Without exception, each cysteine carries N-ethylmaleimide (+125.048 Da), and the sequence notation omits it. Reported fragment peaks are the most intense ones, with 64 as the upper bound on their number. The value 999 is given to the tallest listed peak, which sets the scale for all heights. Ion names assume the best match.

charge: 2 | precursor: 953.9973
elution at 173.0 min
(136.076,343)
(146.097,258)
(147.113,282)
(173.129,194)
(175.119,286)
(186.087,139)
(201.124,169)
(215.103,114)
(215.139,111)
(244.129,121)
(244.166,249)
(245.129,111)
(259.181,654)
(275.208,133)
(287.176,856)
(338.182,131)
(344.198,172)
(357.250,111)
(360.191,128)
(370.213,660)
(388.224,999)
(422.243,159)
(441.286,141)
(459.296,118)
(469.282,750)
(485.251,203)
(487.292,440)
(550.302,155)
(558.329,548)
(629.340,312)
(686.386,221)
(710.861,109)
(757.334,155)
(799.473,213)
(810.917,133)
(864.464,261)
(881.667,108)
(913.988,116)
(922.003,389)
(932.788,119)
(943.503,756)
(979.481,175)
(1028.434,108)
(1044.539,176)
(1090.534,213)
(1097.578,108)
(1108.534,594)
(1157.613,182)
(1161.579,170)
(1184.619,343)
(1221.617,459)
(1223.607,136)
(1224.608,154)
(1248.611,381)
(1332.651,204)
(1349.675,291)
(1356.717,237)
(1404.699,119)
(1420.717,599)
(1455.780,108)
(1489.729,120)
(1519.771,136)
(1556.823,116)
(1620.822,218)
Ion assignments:
388.224: b3
287.176: b2
469.282: b4-H2O
370.213: b3-H2O
259.181: a2
1420.717: y12
1108.534: y9
558.329: b5
1221.617: y10
487.292: b4
922.003: prec-CH4SO^2+
1349.675: y11
147.113: y1
864.464: y7
1356.717: y12-CH4SO
686.386: b6
1620.822: y14
799.473: b7
1332.651: y11-NH3
173.129: internal TV-CO
1157.613: y10-CH4SO
1044.539: y9-CH4SO
979.481: y8
201.124: internal TV
422.243: y3
550.302: y4
1519.771: y13
810.917: y14^2+
275.208: y2
459.296: a4
1556.823: y14-CH4SO
710.861: y12^2+
1455.780: y13-CH4SO
Peptide call: [Delta:H(2)C(2)]-IFTVAQIEDNSIQM[Oxidation]KK
Confidence: good, 90%
Theoretical neutral mass: 1905.9870 Da | Mass error: -3.6 ppm | Intensity explained: 64% | Backbone bonds with an ion: 12 of 15 | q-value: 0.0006 | Protein: Kazachoc, isoform G (kcc, A0A0B4LGD3) | Protein positions: 836-851 | Protein's organism: Drosophila melanogaster

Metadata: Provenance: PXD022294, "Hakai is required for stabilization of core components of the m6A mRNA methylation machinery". The biological source of the sample is Drosophila melanogaster. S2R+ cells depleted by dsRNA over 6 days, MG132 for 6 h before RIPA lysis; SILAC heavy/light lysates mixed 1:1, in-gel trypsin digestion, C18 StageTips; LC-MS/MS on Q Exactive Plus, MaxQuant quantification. Recorded for this sample: strain: S2R+; material: cells; genotype: control knockdown (lacZ dsRNA). Protease: trypsin. For these measurements the instrument was Q Exactive Plus and fragmentation was done by HCD.